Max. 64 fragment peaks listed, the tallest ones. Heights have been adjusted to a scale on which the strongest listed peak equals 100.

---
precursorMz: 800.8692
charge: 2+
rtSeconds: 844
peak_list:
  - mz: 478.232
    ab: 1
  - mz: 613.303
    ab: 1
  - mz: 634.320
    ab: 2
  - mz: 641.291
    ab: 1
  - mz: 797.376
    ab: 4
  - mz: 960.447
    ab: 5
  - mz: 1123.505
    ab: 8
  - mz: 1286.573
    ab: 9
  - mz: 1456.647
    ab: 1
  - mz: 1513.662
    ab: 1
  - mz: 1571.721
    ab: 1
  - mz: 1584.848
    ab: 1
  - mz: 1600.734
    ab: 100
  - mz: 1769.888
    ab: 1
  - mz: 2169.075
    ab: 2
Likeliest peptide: SGAVYYYYSEKDR
Match probability: 0.99
Other contenders: none
PTMs: none; Calculated mass: 1599.7205 Da; Share of listed intensity explained: 95%; Bonds covered: 6 of 12; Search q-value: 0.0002; Peptide ends: one end was not made by the enzyme; Order not shown by the fragments: S1-G2, A3-V4, S9-R13
Matched peaks: 634.320 y5, 797.376 y6, 960.447 y7, 1123.505 y8, 1286.573 y9, 1456.647 y11, 478.232 b5, 641.291 b6, 613.303 a6, 1600.734 precursor

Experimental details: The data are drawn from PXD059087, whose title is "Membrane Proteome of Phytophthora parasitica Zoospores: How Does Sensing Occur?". Species of origin: Phytophthora nicotianae. Sample details: material: zoospore flagella membrane fraction; time: zoospore stage; medium: V8 liquid medium, then 2% water agar for 7 days, zoospores released in water; extract: membrane-enriched (Mem-PER), SDS-PAGE gel band in-gel tryptic digest. For digestion, trypsin was used. MS used: timsTOF Pro.